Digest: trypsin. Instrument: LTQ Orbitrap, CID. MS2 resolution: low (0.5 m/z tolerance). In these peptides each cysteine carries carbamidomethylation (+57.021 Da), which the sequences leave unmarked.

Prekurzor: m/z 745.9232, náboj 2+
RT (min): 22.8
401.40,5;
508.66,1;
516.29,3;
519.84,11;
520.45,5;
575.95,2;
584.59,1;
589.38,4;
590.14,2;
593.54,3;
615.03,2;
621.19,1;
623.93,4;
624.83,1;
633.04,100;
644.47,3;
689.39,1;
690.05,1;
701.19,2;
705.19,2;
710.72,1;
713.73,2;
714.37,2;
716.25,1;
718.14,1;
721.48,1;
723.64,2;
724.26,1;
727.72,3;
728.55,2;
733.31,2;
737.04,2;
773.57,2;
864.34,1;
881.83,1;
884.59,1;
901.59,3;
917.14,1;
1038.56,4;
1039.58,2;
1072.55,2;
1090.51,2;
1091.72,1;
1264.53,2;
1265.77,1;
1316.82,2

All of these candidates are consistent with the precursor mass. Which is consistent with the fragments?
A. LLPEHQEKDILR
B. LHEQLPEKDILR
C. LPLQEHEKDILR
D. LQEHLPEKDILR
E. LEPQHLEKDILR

A, LLPEHQEKDILR.

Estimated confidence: confident, 99%
Labelled peaks: 401.40 -> y3; 516.29 -> y4; 519.84 -> y8(2+); 623.93 -> y10-H2O(2+); 633.04 -> y10(2+); 644.47 -> y5; 773.57 -> y6; 901.59 -> y7; 1038.56 -> y8; 1039.58 -> y8 13C; 1090.51 -> b9; 1264.53 -> y10